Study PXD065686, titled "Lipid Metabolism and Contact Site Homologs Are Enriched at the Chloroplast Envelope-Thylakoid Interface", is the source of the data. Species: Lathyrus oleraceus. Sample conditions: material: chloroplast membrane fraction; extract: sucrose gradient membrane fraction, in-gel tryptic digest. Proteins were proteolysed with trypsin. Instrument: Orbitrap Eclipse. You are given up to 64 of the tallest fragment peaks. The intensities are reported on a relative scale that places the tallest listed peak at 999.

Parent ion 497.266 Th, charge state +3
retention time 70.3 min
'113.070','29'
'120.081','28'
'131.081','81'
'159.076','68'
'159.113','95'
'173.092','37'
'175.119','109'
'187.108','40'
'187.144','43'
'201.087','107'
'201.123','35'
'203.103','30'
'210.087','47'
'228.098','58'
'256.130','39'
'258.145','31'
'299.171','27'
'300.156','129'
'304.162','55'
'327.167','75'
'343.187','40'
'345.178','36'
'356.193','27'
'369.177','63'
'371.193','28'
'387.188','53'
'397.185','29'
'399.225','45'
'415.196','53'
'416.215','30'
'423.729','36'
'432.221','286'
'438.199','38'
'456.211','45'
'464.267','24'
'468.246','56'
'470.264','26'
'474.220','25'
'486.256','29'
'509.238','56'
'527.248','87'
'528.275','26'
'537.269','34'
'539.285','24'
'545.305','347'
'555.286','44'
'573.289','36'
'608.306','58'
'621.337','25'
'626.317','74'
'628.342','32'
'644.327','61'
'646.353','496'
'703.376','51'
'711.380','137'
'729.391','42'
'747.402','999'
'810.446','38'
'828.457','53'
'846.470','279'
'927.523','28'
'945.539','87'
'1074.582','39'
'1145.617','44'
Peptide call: ASSVAQ[Deamidated]VVTTLQER [99%]
PTMs: deamidation on Q6
Calculated monoisotopic mass: 1488.7784 Da
Matched intensity: 79%
Fragment matches:
175.119  y1
304.162  y2
432.221  y3
545.305  y4
646.353  y5
747.402  y6
846.470  y7
945.539  y8
1074.582  y9
1145.617  y10
159.076  b2
345.178  b4
416.215  b5
644.327  b7
415.196  y3-NH3
528.275  y4-NH3
628.342  y5-H2O
729.391  y6-H2O
828.457  y7-H2O
927.523  y8-H2O
464.267  y8-H2O²⁺
228.098  b3-H2O
327.167  b4-H2O
527.248  b6-H2O
626.317  b7-H2O
131.081  a2
159.113  int SV-CO
173.092  int AQ[Deamidated]-CO
187.108  int SV
201.087  int AQ[Deamidated]
201.123  int VT
203.103  int TT
258.145  int SVA
300.156  int VAQ[Deamidated]
371.193  int LQE
387.188  int SVAQ[Deamidated]
399.225  int VAQ[Deamidated]V